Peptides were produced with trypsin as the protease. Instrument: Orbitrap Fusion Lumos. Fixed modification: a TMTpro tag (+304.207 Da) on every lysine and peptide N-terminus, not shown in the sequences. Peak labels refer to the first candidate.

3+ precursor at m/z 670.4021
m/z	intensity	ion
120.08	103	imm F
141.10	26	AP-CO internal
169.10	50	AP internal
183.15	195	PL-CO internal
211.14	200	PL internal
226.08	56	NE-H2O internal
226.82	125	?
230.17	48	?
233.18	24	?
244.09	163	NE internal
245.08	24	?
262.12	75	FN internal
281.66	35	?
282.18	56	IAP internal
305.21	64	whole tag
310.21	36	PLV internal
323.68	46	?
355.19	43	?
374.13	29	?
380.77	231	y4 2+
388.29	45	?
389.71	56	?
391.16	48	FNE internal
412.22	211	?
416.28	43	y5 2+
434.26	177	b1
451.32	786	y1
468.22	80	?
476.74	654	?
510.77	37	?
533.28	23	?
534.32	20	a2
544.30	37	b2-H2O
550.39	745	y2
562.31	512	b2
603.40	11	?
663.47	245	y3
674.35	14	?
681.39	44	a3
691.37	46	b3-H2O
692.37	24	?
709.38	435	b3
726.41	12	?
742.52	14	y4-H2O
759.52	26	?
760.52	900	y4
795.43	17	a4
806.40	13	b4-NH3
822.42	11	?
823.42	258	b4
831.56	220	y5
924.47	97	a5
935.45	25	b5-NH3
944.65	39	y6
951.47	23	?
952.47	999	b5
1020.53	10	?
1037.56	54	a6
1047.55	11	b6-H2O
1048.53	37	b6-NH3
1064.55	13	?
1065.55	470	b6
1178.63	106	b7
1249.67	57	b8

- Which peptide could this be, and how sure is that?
  #1 EQFNELIAPLVK, 99%